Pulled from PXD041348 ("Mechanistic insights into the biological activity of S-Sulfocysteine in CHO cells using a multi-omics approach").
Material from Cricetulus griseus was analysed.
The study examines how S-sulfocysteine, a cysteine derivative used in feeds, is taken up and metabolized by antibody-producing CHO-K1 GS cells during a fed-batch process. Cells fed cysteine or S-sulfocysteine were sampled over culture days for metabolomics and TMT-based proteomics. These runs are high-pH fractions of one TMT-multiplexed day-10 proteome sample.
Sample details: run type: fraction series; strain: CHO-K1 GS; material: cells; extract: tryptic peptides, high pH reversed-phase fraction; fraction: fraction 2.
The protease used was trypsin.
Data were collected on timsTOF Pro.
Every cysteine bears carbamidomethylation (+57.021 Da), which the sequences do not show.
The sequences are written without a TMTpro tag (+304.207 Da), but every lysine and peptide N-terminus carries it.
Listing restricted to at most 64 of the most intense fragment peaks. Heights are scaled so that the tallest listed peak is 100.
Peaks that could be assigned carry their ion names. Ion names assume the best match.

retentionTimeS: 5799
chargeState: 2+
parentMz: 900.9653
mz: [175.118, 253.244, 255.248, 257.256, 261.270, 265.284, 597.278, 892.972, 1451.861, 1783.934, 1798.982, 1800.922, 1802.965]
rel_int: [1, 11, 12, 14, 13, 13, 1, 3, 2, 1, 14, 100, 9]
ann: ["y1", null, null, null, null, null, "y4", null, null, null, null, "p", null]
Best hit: SLQQQLSDVCYR
ID confidence: 60%
Measured neutral mass: 1799.916 Da